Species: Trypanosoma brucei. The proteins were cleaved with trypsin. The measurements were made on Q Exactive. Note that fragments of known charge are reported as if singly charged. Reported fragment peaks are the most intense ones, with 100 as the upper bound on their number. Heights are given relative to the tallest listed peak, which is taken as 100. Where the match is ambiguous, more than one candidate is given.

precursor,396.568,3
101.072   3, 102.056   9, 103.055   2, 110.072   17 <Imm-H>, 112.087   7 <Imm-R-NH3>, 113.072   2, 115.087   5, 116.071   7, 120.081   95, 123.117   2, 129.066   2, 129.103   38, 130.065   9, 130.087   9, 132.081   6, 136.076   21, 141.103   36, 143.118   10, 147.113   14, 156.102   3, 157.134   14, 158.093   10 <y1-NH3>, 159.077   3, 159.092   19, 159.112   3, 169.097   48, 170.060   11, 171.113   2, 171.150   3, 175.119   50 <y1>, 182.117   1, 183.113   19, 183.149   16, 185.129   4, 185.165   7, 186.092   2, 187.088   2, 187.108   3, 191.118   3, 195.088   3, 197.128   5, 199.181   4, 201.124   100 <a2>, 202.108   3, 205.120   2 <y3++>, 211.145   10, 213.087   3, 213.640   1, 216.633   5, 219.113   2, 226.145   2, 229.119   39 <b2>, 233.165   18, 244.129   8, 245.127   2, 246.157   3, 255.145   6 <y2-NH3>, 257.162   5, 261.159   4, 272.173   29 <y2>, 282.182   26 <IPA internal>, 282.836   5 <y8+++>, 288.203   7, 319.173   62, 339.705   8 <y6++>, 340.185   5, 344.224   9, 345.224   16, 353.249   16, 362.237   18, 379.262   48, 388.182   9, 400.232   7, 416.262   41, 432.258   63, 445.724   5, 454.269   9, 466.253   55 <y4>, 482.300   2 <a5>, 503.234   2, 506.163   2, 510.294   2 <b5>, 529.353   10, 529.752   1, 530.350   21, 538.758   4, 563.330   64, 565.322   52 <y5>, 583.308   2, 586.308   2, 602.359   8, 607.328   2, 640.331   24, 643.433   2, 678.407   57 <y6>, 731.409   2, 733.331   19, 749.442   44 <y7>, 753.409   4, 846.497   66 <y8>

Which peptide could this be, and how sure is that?
LDIPALVGHPR - confident, 99%